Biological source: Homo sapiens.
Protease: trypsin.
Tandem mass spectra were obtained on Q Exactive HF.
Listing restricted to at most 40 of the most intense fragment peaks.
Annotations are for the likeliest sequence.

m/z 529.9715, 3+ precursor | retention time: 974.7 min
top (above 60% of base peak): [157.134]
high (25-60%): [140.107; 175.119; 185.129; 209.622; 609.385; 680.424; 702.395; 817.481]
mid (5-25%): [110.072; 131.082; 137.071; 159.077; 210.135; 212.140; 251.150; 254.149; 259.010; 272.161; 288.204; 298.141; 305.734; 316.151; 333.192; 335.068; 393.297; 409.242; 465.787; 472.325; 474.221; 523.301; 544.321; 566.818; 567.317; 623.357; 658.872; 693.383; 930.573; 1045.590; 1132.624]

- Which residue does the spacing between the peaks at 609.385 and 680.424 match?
  The difference is 71.039, which corresponds to alanine (A), residue mass 71.037.

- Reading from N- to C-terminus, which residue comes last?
  Residue: arginine (R).

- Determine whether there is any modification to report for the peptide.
  Yes, as follows: propionylation on K12.

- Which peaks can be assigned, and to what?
  y(1) +R (175.119), y(2) +L (288.204), y(3) +K(prop) (472.325), y(4) +H (609.385), y(5) +A (680.424), y(6) +H (817.481), y(6)²⁺ (409.242), y(7) +L (930.573), y(7)²⁺ (465.787), y(8) +D (1045.590), y(8)²⁺ (523.301), y(9) +S (1132.624), y(9)²⁺ (566.818), y(10)²⁺ +L (623.357), y(11)²⁺ +A (658.872), y(12)²⁺ +S (702.395), b(2) +AL (185.129), b(3) +S (272.161), y(12)-H2O²⁺ (693.383), b(3)-H2O (254.149), a(2) (157.134), internal SA-CO (131.082), internal SA (159.077), internal LH (251.150), internal LSD-H2O (298.141), internal LSD (316.151), imm(H) (110.072), y(9)²⁺ M+1 (567.317)

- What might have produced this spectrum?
  ALSALSDLHAHK(prop)LR
Estimated confidence: fairly confident
Other possibilities: nothing close

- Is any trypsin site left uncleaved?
  Missed cleavages: none.